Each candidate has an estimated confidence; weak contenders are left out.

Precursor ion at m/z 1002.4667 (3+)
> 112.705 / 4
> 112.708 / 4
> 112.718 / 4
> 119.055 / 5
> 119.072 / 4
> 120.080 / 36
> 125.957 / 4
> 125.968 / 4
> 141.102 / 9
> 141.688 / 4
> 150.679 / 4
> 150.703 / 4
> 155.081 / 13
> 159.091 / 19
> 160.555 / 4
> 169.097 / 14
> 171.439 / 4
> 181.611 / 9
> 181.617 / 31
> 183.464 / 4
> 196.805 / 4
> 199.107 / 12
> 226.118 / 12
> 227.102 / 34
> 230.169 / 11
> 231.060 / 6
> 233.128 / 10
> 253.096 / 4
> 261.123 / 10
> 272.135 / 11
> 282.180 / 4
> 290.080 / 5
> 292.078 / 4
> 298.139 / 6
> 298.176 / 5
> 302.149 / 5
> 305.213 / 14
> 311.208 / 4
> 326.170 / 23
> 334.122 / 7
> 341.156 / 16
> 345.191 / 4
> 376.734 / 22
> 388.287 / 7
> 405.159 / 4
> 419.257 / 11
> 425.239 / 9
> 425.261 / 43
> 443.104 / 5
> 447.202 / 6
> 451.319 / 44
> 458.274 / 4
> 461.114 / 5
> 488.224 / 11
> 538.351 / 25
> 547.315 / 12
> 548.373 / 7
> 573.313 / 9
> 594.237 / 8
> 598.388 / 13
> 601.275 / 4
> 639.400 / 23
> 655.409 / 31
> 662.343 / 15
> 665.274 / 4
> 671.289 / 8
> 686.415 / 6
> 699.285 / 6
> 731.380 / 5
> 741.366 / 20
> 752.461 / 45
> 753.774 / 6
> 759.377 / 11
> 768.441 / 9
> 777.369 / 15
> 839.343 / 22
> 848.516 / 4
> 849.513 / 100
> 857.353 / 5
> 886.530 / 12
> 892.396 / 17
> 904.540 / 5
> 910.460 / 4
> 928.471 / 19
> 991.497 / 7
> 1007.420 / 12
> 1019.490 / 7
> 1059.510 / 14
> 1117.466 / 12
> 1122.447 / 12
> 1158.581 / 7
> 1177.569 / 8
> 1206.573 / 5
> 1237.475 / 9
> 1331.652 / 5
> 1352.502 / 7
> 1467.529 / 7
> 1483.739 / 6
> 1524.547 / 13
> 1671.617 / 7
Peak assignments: {"451.319": "y1 +K(tmtpro)", "598.388": "y2 +F", "655.409": "y3 +G", "752.461": "y4 +P", "376.734": "y4(2+)", "849.513": "y5 +P", "425.261": "y5(2+)", "419.257": "b1 +(tmtpro)-N", "547.315": "b2 +Q", "662.343": "b3 +D", "777.369": "b4 +D", "892.396": "b5 +D", "1007.420": "b6 +D", "1122.447": "b7 +D", "1237.475": "b8 +D", "1352.502": "b9 +D", "1467.529": "b10 +D", "1524.547": "b11 +G", "1671.617": "b12 +F", "141.102": "PA-CO internal", "155.081": "GP internal", "169.097": "PA internal", "226.118": "GPA internal", "231.060": "DD internal", "282.180": "PAL internal", "302.149": "FGP internal", "461.114": "DDDD internal", "120.080": "immonium F", "305.213": "cleaved tag"}
Peptide matches: {"(tmtpro)-NQDDDDDDDDGFFGPALPPGFK(tmtpro)": "99%"}
Monoisotopic mass: 3004.3860 Da
Precursor mass error: -2.6 ppm
Share of listed intensity explained: 47%
Bonds covered: 17 of 21
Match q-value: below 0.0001
Order not shown by the fragments: F13-L17

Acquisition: The sample comes from Homo sapiens. Sample conditions: strain: RPE1; material: cells; tmt mix: wild type and Cdh1 mutant, barasertib and untreated. Protein cleavage by trypsin. The peptide ions were fragmented by HCD; the mass spectrometer was Orbitrap Eclipse.